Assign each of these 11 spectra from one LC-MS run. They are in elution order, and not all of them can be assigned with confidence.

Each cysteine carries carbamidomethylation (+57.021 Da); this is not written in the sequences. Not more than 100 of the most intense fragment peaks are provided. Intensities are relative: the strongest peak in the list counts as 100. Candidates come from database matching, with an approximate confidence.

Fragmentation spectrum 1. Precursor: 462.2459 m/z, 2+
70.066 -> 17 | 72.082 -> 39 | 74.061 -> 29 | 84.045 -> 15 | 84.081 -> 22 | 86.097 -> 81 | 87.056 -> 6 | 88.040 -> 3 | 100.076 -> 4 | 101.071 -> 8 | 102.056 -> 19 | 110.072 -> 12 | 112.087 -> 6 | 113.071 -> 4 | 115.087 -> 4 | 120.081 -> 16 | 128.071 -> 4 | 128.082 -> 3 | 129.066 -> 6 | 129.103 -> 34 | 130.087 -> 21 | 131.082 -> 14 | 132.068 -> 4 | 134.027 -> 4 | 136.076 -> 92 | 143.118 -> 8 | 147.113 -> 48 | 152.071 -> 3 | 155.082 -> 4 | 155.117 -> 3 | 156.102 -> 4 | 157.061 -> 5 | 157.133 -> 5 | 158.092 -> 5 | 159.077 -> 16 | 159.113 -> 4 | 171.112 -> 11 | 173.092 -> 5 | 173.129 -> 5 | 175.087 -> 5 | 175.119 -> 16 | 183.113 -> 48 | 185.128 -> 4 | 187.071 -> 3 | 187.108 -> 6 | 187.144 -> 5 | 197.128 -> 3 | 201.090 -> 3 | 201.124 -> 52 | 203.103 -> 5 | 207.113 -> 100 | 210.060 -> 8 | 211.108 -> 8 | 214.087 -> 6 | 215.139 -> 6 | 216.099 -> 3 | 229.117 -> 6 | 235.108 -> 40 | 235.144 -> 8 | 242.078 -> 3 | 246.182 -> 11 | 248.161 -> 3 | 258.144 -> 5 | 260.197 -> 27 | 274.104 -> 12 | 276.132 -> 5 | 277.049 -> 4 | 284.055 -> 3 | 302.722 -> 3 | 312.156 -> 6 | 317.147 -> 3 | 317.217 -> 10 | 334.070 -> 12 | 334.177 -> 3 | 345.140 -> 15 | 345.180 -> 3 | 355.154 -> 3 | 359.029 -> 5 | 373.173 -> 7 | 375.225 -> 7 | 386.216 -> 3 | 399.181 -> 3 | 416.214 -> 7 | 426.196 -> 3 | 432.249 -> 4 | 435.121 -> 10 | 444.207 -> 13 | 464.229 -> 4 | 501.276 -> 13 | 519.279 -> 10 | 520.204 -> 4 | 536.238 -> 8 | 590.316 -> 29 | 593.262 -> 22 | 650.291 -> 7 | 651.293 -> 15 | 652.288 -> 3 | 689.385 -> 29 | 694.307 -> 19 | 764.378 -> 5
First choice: SFVDSQLK [low]
Precursor neutral mass: 922.477 Da
Annotation: 72.082 Imm-V, 84.045 Imm-Q-NH3, 84.081 Imm-K-NH3, 86.097 Imm-L/I, 88.040 Imm-D, 101.071 Imm-Q, 120.081 Imm-F, 129.103 y1-H2O, 130.087 y1-NH3, 147.113 y1, 207.113 a2, 235.108 b2, 260.197 y2, 334.177 b3, 444.207 internal-DSQL, 536.238 b5, 590.316 y5, 689.385 y6

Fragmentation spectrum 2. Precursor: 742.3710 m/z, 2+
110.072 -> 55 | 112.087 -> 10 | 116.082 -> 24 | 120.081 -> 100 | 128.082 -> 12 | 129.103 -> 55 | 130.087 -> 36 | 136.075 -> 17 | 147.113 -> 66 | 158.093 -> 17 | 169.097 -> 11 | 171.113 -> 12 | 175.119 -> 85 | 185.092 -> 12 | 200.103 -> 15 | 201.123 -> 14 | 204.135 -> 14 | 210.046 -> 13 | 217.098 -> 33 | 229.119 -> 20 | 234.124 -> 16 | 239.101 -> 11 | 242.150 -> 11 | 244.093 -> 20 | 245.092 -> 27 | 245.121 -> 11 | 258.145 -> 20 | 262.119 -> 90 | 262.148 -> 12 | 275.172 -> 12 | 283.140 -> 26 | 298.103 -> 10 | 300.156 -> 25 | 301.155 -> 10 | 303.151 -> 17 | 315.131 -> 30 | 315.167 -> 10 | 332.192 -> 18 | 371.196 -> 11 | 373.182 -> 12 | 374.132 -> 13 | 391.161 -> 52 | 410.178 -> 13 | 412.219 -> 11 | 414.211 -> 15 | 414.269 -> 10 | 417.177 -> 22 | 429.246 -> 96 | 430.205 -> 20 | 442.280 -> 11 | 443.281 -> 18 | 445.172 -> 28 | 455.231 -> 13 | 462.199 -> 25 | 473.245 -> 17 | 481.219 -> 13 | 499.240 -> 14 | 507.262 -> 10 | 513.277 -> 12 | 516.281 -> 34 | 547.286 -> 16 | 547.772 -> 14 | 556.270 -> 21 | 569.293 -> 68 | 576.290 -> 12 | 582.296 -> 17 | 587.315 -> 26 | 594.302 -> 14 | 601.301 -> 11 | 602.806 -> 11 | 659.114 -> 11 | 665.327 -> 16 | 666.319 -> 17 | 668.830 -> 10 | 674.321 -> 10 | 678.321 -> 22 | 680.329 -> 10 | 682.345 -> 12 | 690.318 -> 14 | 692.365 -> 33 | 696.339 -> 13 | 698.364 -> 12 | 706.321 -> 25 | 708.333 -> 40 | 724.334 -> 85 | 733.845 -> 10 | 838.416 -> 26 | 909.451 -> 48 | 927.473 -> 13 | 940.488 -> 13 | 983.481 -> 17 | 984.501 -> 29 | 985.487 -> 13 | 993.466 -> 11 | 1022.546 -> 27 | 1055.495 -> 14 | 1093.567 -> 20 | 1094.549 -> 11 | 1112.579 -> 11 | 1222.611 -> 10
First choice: none found
Precursor neutral mass: 1482.727 Da

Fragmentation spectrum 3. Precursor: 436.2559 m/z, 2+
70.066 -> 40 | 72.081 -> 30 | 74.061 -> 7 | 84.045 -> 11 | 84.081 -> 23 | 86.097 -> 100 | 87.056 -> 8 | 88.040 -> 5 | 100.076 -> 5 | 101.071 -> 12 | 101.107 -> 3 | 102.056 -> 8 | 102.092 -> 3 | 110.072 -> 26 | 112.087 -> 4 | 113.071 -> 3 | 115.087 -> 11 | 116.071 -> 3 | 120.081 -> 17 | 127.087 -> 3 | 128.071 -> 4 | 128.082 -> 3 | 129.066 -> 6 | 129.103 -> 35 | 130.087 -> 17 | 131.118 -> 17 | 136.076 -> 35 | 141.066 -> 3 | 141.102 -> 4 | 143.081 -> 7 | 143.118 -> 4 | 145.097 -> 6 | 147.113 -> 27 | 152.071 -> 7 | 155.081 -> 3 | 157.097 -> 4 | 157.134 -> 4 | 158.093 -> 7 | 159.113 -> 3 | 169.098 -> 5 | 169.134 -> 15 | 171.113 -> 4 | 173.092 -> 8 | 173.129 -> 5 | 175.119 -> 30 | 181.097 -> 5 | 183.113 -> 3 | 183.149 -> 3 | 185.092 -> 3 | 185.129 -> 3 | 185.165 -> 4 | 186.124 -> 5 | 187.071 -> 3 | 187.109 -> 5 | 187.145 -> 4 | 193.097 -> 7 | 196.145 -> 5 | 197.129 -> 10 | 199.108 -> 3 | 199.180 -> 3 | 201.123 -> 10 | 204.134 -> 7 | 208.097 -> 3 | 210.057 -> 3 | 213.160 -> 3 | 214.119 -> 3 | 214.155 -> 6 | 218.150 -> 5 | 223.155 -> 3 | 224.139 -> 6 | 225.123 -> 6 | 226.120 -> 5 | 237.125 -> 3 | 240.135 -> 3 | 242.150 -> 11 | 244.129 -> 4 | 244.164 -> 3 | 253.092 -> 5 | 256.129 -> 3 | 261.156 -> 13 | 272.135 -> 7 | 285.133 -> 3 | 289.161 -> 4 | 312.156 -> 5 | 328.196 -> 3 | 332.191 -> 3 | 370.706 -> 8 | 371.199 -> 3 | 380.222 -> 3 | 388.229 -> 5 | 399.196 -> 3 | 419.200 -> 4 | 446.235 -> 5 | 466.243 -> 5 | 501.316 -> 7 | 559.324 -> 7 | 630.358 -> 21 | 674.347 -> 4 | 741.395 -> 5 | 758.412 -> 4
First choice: LQELVNR [fairly high]
Formula: C37H66N12O12 | Precursor mass error: +5.7 ppm | Precursor neutral mass: 870.497 Da
Annotation: 72.081 Imm-V, 84.045 Imm-E-H2O, 86.097 Imm-L/I, 87.056 Imm-N, 101.071 Imm-Q, 102.056 Imm-E, 112.087 Imm-R-NH3, 158.093 y1-NH3, 175.119 y1, 214.155 a2, 224.139 b2-H2O, 225.123 b2-NH3, 242.150 b2, 272.135 y2-NH3, 289.161 y2, 370.706 y6-H2O^2+, 371.199 b3, 388.229 y3, 501.316 y4, 630.358 y5, 741.395 y6-NH3, 758.412 y6

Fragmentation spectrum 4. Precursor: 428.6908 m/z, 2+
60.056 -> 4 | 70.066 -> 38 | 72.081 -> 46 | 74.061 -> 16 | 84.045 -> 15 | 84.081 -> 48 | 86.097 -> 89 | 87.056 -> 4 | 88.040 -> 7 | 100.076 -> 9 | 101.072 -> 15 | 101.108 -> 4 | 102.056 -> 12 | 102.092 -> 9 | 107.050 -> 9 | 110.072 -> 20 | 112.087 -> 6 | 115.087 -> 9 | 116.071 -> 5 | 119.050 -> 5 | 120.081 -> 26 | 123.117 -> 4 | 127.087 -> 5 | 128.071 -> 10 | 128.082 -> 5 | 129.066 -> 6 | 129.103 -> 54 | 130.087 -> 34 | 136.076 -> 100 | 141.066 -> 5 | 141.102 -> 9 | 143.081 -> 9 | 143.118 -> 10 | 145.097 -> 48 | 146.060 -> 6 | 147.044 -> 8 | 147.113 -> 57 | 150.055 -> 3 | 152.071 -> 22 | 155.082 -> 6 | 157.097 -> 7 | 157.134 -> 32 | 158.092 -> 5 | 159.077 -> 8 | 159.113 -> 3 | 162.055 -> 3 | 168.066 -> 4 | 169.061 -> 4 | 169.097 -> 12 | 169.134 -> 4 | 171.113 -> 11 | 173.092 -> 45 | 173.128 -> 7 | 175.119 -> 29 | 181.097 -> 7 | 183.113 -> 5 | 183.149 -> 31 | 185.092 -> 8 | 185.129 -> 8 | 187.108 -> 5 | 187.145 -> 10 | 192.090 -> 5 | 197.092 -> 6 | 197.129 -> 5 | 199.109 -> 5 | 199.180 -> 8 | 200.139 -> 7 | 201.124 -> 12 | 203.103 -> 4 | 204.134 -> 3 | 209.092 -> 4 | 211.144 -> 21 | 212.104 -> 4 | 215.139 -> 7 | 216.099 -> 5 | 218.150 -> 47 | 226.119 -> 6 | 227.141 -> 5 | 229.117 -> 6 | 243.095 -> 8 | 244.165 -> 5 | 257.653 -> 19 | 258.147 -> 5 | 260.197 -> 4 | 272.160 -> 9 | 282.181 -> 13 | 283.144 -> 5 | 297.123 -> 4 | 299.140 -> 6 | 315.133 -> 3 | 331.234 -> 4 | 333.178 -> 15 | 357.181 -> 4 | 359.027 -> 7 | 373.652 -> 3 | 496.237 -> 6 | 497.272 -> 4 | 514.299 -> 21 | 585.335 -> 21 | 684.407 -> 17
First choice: none found
Precursor neutral mass: 855.367 Da

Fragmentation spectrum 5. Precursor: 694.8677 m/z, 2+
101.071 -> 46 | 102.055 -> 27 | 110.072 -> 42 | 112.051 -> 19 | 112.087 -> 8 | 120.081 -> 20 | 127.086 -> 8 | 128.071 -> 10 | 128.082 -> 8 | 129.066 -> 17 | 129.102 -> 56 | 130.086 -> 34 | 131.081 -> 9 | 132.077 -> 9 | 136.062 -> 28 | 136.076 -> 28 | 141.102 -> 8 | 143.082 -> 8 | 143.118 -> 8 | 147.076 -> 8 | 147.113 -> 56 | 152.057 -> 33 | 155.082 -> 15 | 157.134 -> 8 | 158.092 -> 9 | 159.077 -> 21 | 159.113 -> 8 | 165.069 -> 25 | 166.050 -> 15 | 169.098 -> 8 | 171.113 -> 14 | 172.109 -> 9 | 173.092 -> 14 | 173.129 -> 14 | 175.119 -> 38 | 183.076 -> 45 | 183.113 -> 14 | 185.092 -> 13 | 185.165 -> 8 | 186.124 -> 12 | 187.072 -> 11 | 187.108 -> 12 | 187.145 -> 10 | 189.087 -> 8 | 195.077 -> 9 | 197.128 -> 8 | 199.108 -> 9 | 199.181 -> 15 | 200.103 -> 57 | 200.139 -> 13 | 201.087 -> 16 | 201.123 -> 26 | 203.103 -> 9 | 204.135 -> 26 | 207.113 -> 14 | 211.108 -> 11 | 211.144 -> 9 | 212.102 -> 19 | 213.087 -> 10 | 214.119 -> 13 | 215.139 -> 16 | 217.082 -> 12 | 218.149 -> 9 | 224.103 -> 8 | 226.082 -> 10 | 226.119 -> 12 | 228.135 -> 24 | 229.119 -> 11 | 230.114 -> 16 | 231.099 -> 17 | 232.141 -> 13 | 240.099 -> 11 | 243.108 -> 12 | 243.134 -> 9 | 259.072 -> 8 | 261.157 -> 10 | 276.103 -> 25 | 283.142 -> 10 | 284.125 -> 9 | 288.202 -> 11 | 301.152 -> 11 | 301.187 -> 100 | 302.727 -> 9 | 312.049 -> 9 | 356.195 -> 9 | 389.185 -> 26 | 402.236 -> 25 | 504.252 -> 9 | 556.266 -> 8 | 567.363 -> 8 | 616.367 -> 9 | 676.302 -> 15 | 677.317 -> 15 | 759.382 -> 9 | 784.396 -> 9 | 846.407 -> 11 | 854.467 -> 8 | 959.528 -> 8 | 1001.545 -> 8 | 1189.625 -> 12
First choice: no reliable match
Precursor neutral mass: 1387.721 Da

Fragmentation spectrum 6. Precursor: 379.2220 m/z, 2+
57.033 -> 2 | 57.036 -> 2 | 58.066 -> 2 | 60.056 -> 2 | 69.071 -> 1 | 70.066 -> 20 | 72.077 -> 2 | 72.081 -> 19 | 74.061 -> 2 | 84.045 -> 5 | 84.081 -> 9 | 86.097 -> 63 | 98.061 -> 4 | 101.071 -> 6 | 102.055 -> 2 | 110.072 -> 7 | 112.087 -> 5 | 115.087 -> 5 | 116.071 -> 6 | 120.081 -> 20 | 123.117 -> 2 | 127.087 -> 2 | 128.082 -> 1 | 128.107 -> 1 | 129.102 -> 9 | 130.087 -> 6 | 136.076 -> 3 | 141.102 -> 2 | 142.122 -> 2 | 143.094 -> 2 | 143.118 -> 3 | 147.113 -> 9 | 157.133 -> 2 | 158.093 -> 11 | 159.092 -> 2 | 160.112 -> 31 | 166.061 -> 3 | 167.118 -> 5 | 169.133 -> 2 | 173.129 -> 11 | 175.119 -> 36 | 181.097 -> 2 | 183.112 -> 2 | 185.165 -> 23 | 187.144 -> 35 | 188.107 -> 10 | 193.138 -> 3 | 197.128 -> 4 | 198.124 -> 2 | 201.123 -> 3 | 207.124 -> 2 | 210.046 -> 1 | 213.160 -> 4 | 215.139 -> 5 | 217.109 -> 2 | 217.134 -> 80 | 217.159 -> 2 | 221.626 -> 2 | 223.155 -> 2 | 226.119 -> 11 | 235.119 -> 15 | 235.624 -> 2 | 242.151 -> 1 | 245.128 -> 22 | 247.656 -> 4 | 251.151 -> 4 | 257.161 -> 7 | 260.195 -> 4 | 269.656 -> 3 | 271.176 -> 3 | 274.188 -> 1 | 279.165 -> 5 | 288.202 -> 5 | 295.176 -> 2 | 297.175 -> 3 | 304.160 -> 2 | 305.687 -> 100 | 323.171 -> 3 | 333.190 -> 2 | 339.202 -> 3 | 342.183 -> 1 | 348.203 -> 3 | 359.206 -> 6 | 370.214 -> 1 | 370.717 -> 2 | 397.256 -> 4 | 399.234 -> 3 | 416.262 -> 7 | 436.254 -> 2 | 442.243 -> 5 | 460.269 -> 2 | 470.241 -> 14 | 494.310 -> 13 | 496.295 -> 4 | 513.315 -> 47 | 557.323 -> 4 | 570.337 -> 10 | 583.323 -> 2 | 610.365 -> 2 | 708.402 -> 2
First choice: none found
Precursor neutral mass: 756.429 Da

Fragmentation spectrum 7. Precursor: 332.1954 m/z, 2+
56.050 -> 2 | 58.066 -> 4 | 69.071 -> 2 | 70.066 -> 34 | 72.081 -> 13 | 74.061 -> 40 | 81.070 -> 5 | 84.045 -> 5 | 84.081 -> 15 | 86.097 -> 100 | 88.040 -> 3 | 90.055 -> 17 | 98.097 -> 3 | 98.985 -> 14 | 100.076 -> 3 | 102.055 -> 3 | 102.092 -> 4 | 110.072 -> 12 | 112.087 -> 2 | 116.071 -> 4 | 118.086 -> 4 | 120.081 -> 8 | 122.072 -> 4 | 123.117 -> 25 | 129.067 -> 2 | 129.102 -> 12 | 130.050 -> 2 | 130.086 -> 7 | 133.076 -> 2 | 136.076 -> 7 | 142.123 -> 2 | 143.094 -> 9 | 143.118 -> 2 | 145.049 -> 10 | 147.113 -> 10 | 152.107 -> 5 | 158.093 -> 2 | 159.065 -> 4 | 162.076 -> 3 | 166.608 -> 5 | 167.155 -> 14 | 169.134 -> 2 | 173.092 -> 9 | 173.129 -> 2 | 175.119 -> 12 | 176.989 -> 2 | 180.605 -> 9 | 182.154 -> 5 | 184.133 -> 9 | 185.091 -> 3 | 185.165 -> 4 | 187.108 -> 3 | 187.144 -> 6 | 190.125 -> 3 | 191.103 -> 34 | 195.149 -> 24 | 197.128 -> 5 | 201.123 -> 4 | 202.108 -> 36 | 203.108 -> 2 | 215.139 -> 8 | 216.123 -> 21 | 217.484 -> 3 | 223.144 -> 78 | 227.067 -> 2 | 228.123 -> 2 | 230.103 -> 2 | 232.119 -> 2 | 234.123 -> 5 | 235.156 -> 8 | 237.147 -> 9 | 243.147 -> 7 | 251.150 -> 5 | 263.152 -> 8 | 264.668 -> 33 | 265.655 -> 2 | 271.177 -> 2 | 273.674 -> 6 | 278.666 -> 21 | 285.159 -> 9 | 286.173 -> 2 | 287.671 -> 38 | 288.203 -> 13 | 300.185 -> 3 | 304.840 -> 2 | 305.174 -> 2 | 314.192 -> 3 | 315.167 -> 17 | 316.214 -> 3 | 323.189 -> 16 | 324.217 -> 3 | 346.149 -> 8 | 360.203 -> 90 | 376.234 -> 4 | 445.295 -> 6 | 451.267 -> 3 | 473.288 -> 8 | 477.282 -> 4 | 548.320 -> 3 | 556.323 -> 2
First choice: no peptide assigned
Precursor neutral mass: 662.376 Da

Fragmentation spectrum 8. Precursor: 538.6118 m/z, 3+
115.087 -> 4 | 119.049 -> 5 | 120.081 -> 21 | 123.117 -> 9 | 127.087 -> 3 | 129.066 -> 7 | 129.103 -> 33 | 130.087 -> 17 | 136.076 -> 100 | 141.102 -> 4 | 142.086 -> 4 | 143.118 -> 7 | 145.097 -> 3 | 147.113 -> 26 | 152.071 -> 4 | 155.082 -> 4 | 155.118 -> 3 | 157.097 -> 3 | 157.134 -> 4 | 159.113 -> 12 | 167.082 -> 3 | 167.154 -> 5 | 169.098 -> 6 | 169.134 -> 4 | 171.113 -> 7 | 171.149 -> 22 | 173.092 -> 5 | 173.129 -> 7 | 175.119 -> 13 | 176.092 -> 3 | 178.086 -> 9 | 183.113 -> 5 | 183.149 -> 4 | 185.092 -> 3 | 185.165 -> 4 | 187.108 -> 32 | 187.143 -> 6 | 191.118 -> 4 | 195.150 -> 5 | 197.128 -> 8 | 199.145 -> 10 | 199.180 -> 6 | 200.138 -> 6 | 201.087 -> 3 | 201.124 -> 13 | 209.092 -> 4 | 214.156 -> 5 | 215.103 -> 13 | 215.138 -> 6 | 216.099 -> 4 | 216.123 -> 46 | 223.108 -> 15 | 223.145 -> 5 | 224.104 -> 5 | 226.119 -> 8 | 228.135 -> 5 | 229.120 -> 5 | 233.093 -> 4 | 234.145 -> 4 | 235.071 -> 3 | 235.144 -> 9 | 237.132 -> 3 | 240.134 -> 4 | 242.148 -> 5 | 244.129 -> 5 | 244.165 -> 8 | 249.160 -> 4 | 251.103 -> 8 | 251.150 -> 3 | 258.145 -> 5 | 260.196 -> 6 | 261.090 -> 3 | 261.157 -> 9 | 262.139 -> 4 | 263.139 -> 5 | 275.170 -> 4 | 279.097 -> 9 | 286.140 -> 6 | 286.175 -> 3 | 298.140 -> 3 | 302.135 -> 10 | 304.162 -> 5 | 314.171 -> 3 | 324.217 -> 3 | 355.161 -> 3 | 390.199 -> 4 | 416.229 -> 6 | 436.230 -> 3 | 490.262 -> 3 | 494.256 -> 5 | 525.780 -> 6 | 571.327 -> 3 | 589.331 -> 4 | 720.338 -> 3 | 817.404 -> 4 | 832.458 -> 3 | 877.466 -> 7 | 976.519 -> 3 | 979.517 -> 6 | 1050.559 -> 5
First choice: YSVDVAFDKTNINK [fairly high]
Formula: C72H112N18O24 | Precursor mass error: +2.4 ppm | Precursor neutral mass: 1612.814 Da
Annotation: 120.081 Imm-F, 129.103 y1-H2O, 130.087 y1-NH3, 136.076 Imm-Y, 147.113 y1, 223.108 a2, 233.093 b2-H2O, 244.129 y2-NH3, 251.103 b2, 261.157 y2, 286.140 internal-DVA, 302.135 internal-SVD, 314.171 internal-VDV, 490.262 y8^2+, 525.780 y9^2+, 571.327 y5-H2O, 589.331 y5, 832.458 y7, 979.517 y8, 1050.559 y9

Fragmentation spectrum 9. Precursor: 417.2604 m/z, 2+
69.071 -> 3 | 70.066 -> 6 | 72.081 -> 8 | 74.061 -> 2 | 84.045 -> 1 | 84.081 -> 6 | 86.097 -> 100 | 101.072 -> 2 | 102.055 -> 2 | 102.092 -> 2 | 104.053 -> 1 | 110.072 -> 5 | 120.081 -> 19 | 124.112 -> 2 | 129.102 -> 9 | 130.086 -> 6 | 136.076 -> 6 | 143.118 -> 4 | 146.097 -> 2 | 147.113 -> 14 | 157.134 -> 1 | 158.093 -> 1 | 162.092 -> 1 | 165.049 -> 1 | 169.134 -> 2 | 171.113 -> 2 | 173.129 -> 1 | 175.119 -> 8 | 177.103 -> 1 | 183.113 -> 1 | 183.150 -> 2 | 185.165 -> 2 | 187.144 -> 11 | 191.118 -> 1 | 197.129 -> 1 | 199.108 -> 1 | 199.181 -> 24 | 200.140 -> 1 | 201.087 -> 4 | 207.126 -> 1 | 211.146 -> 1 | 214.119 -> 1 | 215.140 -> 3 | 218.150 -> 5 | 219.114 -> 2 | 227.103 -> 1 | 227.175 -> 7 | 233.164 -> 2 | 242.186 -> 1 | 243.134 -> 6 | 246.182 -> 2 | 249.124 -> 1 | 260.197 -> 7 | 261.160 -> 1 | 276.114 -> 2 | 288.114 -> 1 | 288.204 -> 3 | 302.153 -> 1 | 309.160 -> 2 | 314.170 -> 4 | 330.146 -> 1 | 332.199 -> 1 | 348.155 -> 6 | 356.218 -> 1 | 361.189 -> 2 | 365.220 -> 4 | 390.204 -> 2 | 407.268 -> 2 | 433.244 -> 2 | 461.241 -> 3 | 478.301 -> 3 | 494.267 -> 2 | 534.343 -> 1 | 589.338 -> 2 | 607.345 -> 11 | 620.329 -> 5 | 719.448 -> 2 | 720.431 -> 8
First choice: ILEAFIK [very low] / IIEAFIK [very low] / ILLEFAK [very low]
Precursor neutral mass: 832.506 Da
Annotation (best match): 84.045 Imm-E-H2O, 84.081 Imm-K-NH3, 86.097 Imm-L/I, 102.055 Imm-E, 120.081 Imm-F, 129.102 y1-H2O, 130.086 y1-NH3, 147.113 y1, 191.118 internal-AF-CO, 199.181 a2, 201.087 internal-EA, 215.140 internal-LE-CO, 219.114 internal-AF, 227.175 b2, 233.164 internal-FI-CO, 242.186 y2-H2O, 243.134 internal-LE, 260.197 y2, 261.160 internal-FI, 314.170 internal-LEA, 330.146 internal-EAF-H2O, 332.199 internal-AFI, 348.155 internal-EAF, 356.218 b3, 407.268 y3, 461.241 internal-LEAF, 478.301 y4, 589.338 y5-H2O, 607.345 y5, 720.431 y6

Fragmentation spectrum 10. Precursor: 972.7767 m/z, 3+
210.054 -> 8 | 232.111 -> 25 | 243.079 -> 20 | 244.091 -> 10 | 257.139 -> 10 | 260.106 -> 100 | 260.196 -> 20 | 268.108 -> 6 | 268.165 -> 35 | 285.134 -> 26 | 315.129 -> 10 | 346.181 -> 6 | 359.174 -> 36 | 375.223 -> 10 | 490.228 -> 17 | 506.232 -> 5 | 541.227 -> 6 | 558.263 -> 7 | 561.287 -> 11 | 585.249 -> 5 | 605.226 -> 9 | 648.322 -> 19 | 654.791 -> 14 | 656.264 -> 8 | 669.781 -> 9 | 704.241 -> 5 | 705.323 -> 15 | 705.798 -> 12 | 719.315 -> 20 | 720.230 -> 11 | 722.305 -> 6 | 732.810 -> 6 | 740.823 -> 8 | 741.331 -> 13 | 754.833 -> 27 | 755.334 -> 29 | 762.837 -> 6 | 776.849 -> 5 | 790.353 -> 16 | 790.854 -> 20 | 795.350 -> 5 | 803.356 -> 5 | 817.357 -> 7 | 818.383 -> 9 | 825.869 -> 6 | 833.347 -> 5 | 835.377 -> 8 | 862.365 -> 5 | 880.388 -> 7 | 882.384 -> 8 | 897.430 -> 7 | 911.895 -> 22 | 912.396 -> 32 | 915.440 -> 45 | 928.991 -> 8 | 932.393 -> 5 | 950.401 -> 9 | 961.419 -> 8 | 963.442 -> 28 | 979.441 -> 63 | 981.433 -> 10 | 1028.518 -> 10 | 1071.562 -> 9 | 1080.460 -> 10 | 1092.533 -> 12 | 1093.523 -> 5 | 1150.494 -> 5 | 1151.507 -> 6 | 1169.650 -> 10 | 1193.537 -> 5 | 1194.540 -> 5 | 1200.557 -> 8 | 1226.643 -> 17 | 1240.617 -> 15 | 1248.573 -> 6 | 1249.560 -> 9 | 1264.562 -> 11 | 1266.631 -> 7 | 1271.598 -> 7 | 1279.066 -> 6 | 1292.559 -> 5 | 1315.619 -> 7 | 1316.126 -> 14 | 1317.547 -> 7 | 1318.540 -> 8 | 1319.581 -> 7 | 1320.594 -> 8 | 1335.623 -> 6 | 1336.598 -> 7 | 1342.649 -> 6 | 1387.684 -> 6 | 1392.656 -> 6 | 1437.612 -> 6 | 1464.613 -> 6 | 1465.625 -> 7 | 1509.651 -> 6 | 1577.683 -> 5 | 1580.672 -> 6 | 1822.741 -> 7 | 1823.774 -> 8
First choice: unassigned
Precursor neutral mass: 2915.308 Da
A peptide near this m/z would explain some peaks: VCVFGDQHHLDEAAAGDIPSM[Oxidation]SADDLK/3 at m/z 972.11, with 260.106 b2, 260.196 y2, 359.174 b3, 375.223 y3, 561.287 y5, 648.322 y6, 795.350 y7, 882.384 y8, 979.441 y9, 1437.612 b12

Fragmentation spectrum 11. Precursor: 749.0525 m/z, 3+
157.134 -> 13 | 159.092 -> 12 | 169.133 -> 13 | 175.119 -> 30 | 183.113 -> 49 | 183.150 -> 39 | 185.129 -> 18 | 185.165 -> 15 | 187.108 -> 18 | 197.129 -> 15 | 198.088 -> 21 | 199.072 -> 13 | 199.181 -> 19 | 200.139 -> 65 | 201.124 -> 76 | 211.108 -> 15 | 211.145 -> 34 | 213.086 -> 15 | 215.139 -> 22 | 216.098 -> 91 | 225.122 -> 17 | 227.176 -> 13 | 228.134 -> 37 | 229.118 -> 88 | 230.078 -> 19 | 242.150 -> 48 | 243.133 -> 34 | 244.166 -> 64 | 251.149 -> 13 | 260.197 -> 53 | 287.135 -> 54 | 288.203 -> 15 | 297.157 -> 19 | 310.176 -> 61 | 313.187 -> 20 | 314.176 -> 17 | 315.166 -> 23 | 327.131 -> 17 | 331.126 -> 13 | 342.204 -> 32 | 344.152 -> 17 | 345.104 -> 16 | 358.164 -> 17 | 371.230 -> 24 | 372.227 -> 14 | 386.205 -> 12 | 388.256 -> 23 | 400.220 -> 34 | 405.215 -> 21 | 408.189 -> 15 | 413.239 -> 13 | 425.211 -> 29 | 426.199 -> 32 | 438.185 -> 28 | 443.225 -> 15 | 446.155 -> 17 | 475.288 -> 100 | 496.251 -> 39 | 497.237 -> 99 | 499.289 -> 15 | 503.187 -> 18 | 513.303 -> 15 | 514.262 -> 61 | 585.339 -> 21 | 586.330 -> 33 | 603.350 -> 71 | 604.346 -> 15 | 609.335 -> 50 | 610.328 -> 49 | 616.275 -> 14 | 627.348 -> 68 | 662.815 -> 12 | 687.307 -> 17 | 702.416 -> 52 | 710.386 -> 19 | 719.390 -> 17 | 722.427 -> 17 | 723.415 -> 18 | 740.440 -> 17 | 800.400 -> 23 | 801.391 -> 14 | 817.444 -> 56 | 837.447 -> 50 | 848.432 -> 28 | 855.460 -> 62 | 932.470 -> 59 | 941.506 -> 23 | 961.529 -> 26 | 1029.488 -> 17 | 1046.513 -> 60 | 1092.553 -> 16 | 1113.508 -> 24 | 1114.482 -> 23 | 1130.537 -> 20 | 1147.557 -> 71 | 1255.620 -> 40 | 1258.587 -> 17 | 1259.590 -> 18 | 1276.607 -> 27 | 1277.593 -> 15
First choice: no peptide assigned
Precursor neutral mass: 2244.136 Da
A peptide near this m/z would explain some peaks: QVSQALIDLETNDDVQSQLK/3 at m/z 748.72, with 228.134 b2, 260.197 y2, 315.166 b3, 388.256 y3, 443.225 b4, 475.288 y4, 514.262 b5, 603.350 y5, 627.348 b6, 702.416 y6, 817.444 y7, 855.460 b8, 932.470 y8, 1046.513 y9, 1147.557 y10, 1276.607 y11

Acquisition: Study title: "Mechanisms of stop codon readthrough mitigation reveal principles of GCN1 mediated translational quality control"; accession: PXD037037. Organisms in this study: Caenorhabditis elegans and Homo sapiens. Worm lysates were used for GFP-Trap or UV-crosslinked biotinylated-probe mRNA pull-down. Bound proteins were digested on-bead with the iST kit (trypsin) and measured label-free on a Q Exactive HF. The peptides come from proteins digested with trypsin. Mass spectrometer Q Exactive HF, fragmentation HCD.